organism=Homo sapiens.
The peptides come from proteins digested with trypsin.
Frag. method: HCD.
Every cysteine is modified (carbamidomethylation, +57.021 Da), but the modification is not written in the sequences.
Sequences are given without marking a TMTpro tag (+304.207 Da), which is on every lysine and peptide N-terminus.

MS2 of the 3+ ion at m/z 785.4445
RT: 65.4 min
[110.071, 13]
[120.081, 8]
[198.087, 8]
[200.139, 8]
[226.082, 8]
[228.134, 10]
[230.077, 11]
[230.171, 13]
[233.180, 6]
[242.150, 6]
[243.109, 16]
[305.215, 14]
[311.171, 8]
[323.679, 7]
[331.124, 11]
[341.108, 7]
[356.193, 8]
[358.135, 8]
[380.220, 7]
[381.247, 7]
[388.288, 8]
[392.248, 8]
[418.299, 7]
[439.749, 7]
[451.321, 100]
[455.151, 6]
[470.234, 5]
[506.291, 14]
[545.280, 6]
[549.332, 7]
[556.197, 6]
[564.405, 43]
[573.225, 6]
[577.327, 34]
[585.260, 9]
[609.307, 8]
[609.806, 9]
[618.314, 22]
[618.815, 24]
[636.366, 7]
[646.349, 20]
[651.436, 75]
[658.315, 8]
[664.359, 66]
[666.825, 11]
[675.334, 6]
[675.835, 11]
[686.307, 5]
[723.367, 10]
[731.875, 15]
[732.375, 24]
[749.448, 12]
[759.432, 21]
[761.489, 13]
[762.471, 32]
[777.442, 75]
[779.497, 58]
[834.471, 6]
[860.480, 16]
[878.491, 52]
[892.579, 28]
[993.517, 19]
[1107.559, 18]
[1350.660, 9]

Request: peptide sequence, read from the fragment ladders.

For precursor m/z 785.4445 and charge 3+: neutral mass 2353.312 Da.

The y-ion series, read from the C-terminus, with a start of 19.018 (water plus a proton):
y1 451.321: +432.303 = K(+304.21)
y2 564.405: +113.084 = L/I
y3 651.436: +87.031 = S
y4 779.497: +128.061 = Q
y5 892.579: +113.082 = L/I
From the last y ion to the intact peptide (MH+): 1461.74 = a gap that this step does not resolve

b ions read from the N-terminal end; the starting point is a proton (1.007):
b1 392.248: +391.241 = S with the terminal +304.21
b2 506.291: +114.043 = N
b3 577.327: +71.036 = A
b4 664.359: +87.032 = S
b5 777.442: +113.083 = L/I
b6 878.491: +101.049 = T
b7 993.517: +115.026 = possibly D
b8 1107.559: +114.042 = N

Between the cleavages of b 1107.559 and y 892.579, by the precursor mass: 355.19 = a gap that this step does not resolve

Reading, N- to C-terminus: SNASLT{115.026}N{355.19}LQSLK (unresolved stretches are given as masses). Each L may be isoleucine.

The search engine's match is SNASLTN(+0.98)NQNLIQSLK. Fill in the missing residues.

115.026 = N(+0.98) (calculated 115.027)
355.19 = QNL (calculated 355.186)
Whole peptide: calculated 2353.310 Da, measured 2353.312.

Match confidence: 0.95
Next best: SNASLTNN(+0.98)QNLIQSLK (0.05)
Peak assignments (first sequence):
m/z 200.139: int. NL-CO
m/z 228.134: int. NL
m/z 230.077: int. N(+0.98)N
m/z 242.150: int. IQ
m/z 243.109: int. NQ
m/z 305.215: tag ion
m/z 331.124: int. TN(+0.98)N
m/z 356.193: int. QNL
m/z 358.135: int. N(+0.98)NQ
m/z 381.247: y4-H2O^2
m/z 392.248: b1
m/z 451.321: y1
m/z 470.234: int. NQNL
m/z 506.291: b2
m/z 549.332: a3
m/z 564.405: y2
m/z 577.327: b3
m/z 636.366: a4
m/z 646.349: b4-H2O
m/z 651.436: y3
m/z 664.359: b4
m/z 749.448: a5
m/z 759.432: b5-H2O
m/z 761.489: y4-H2O
m/z 762.471: y4-NH3
m/z 777.442: b5
m/z 779.497: y4
m/z 860.480: b6-H2O
m/z 878.491: b6
m/z 892.579: y5
m/z 993.517: b7
m/z 1107.559: b8